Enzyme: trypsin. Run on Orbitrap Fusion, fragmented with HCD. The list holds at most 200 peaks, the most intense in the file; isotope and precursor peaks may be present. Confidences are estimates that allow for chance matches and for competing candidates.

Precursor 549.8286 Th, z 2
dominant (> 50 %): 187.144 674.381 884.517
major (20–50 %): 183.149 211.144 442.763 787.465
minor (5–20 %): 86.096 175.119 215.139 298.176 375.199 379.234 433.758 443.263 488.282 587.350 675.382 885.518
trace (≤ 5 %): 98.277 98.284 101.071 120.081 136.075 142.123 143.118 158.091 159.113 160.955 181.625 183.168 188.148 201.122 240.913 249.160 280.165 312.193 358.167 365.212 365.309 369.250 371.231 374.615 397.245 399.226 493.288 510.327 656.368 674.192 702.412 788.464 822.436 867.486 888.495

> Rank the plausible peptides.
TIPLSVIAER [confident, 99%]

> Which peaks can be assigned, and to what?
86.10 (imm. L/I), 158.09 (y(1)-NH3), 175.12 (y(1)), 183.15 (int IP-CO), 187.14 (a(2)), 188.15 (a(2) isotope), 201.12 (int LS), 211.14 (int IP), 215.14 (b(2)), 280.17 (int PLS-H2O), 298.18 (int PLS), 312.19 (b(3)), 358.17 (y(3)-NH3), 371.23 (int SVIA), 375.20 (y(3)), 397.25 (int PLSV), 433.76 (y(8)-H2O++), 442.76 (y(8)++), 443.26 (y(8)++ isotope), 488.28 (y(4)), 510.33 (int PLSVI), 587.35 (y(5)), 656.37 (y(6)-H2O), 674.38 (y(6)), 675.38 (y(6) isotope), 787.47 (y(7)), 788.46 (y(7) isotope), 867.49 (y(8)-NH3), 884.52 (y(8)), 885.52 (y(8) isotope)

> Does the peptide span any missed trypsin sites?
No, none.

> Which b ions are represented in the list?
b2 and b3.

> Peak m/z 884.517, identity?
What appears at m/z 884.517 is y(8), namely the last 8 residues (PLSVIAER), charge 1+.